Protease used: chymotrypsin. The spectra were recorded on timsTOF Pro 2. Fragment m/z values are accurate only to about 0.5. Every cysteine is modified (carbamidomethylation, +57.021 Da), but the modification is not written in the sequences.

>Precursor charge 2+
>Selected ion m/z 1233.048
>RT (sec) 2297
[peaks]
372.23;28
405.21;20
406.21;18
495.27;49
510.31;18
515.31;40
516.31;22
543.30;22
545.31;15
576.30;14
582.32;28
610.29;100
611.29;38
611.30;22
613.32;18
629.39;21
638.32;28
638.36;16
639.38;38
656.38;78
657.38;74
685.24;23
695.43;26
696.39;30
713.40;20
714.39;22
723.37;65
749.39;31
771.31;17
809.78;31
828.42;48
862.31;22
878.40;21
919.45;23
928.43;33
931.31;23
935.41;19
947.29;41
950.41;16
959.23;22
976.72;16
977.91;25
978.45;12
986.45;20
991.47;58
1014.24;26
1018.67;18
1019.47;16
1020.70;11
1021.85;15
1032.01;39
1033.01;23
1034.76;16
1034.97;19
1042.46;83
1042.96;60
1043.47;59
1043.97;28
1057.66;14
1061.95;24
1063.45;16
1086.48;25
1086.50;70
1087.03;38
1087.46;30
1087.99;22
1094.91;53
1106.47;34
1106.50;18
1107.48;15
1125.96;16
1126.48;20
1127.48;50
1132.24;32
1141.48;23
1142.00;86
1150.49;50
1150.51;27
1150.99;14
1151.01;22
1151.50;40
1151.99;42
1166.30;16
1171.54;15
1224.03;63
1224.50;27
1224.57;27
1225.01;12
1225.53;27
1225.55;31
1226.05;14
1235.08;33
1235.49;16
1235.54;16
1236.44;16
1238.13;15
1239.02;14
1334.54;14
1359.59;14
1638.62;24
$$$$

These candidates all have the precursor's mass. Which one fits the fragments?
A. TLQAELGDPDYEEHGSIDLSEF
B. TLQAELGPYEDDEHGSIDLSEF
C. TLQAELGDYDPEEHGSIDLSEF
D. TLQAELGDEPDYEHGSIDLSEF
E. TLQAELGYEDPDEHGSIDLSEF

Answer: C

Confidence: very strong, 99%
Annotation: 495.27 [y4] | 515.31 [a5] | 543.30 [b5] | 610.29 [y5] | 611.29 [y5+i] | 638.32 [b6-18] | 639.38 [b6-17] | 656.38 [b6] | 695.43 [b7-18] | 696.39 [b7-17] | 713.40 [b7] | 723.37 [y6] | 828.42 [b8] | 928.43 [b17^2] | 986.45 [y9-18] | 991.47 [b9] | 1042.46 [b19^2] | 1061.95 [y19^2] | 1106.47 [b10] | 1125.96 [y20^2] | 1150.49 [b21^2] | 1224.03 [prec-18^2] | 1359.59 [y12] | 1638.62 [b15-17]